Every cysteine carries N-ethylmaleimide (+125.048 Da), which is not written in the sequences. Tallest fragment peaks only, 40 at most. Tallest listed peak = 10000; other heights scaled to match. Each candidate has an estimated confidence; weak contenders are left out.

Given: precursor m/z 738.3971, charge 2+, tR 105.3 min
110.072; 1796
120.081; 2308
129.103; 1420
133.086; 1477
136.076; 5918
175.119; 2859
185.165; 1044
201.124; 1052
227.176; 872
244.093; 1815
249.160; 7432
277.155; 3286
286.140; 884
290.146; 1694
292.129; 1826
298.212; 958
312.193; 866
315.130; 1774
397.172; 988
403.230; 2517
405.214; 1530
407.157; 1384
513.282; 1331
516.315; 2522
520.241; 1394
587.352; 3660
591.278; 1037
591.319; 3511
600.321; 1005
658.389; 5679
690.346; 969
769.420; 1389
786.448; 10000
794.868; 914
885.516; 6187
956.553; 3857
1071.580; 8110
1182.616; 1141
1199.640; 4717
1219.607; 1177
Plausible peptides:
1) LYQDAVQAALLDR [firm, 99%]
Formula: C65H106N18O21
Intensity explained: 86%
Bonds covered: 11 of 12
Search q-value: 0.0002
Stretches of unproven order: L1-Y2
Fragment matches: Y immonium 136.076; y1 175.119; int(LL) 227.176; int(QD) 244.093; a2 249.160; b2 277.155; int(DAV) 286.140; y2 290.146; int(YQ) 292.129; int(ALL) 298.212; int(QDA) 315.130; y3 403.230; b3 405.214; int(YQD) 407.157; y4 516.315; b4 520.241; y5 587.352; b5 591.278; y11-H2O^2 591.319; y11^2 600.321; y6 658.389; b6 690.346; y7-NH3 769.420; y7 786.448; y8 885.516; y9 956.553; y10 1071.580; y11-NH3 1182.616; y11 1199.640

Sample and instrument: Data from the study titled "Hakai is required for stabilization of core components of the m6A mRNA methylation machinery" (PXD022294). Source organism: Drosophila melanogaster. Experimental condition: strain: S2R+; material: cells; silac mix: Hakai knockdown (heavy) vs lacZ control knockdown (light), forward. Proteolytic enzyme: trypsin. Precursors were fragmented using HCD; instrument: Q Exactive Plus.